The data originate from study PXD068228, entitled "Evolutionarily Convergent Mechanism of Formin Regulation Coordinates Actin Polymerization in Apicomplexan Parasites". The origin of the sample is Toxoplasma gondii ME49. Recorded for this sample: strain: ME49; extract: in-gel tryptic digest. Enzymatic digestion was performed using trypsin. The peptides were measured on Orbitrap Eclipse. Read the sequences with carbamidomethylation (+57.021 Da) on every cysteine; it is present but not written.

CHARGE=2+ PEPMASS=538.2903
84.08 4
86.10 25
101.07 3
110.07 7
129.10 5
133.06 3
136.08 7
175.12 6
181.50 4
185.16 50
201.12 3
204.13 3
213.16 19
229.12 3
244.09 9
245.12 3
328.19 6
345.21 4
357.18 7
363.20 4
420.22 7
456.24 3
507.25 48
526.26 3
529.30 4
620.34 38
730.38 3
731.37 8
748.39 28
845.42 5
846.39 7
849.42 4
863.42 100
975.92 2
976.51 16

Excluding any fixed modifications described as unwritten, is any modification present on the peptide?
Negative.

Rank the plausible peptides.
VLDQLSSASR
How sure: confident, 99%

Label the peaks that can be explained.
Imm-L/I 86.10, Imm-Q 101.07, y(1) 175.12, a(2) 185.16, internal LS 201.12, b(2) 213.16, internal LD 229.12, internal DQ 244.09, y(2)-NH3 245.12, b(3) 328.19, internal LDQ 357.18, y(4) 420.22, b(4) 456.24, y(5) 507.25, y(6) 620.34, y(7)-H2O 730.38, y(7)-NH3 731.37, y(7) 748.39, y(8)-NH3 846.39, y(8) 863.42, y(9) 976.51

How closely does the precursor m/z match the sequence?
The m/z should be 538.2907 in theory, so the error is -0.8 ppm.

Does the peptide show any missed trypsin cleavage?
No missed cleavages.

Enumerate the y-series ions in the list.
y1, y4, y5, y6, y7, y8 and y9.